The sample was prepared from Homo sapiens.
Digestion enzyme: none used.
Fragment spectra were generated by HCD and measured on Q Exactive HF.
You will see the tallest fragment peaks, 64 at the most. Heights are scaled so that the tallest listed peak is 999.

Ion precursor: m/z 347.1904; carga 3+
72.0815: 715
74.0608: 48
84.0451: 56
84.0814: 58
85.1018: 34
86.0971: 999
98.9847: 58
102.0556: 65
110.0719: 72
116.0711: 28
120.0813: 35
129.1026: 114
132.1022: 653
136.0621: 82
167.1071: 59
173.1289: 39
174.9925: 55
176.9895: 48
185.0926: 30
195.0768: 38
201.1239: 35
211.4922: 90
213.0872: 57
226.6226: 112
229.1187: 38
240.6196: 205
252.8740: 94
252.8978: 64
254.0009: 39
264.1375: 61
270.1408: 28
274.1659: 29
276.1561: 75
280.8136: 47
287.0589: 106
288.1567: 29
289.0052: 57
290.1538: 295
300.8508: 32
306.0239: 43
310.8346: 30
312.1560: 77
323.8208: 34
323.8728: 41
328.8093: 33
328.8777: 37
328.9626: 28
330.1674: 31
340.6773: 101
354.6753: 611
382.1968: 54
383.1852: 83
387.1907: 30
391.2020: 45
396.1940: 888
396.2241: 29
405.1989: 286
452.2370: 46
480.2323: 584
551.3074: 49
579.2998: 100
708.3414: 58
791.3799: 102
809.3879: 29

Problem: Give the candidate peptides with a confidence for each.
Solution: REGHVETVL - confident, 99%

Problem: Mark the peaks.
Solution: 86.10 immonium L/I | 396.19 b7-H2O++ | 72.08 immonium V | 132.10 y1 | 354.68 b6++ | 480.23 b4 | 290.15 b5++ | 405.20 b7++ | 240.62 b4++ | 791.38 b7-H2O | 579.30 b5 | 312.16 internal VET-H2O | 110.07 immonium H | 102.06 immonium E | 708.34 b6 | 84.05 immonium E-H2O | 551.31 a5 | 74.06 immonium T | 452.24 a4 | 173.13 internal TV-CO | 229.12 internal VE | 201.12 internal TV | 330.17 internal VET | 809.39 b7

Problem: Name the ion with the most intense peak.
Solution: m/z 86.0971, ion immonium L/I, the immonium ion of leucine or isoleucine.

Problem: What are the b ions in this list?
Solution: b4, b5, b6 and b7.

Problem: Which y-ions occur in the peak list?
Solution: y1.